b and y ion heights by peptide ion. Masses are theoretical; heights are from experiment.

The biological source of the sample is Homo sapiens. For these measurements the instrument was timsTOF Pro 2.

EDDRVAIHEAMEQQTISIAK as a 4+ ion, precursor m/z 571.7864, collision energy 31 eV
418.266	100	y4
468.730	62	b8++
531.350	90	y5
533.252	72	b9++
568.770	98	b10++
632.398	35	y6
634.290	61	b11++
698.812	79	b12++
760.456	42	y7
762.841	54	b13++
799.394	53	b7
799.914	75	y14++
877.394	51	b15++

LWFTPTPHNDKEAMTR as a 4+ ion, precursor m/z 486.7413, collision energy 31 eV
276.167	26	y2
300.171	4	b2
368.195	15	y6++
407.207	21	y3
447.239	15	b3
478.244	48	y4
482.729	30	y8++
548.287	18	b4
551.259	31	y9++
599.785	100	y10++
607.287	23	y5
650.309	35	y11++
669.336	10	b11++
698.836	27	y12++
735.382	27	y6
749.359	23	y13++
850.409	12	y7
885.419	30	b15++
964.452	36	y8
1101.511	17	y9
1198.563	13	y10

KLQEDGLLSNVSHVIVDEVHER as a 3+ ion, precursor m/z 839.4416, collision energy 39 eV
370.245	14	b3
499.287	62	b4
614.314	83	b5
669.331	65	y5
711.373	100	b13++
760.907	69	b14++
784.358	50	y6
817.449	56	b15++
866.952	58	y15++
883.427	54	y7
897.504	32	b8
924.497	67	b17++
989.018	67	b18++
996.511	45	y8
1009.519	60	y18++
1074.040	75	y19++
1095.579	33	y9
1098.579	54	b10
1194.611	62	y21++
1284.679	14	b12

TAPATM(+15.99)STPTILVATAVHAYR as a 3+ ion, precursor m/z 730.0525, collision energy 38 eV
270.145	91	b3
323.177	100	y5++
409.219	12	y3
444.738	86	y8++
546.278	55	y4
550.814	10	y10++
589.265	78	b6
645.347	55	y5
706.406	48	y13++
716.384	99	y6
756.930	64	y14++
777.345	62	b8
817.432	68	y7
873.964	84	y16++
874.398	48	b9
888.469	57	y8
890.469	43	b18++
924.488	49	y17++
960.006	72	y18++
975.445	38	b10
987.537	51	y9
1008.533	77	y19++
1100.621	23	y10
1201.613	26	b12
1213.705	10	y11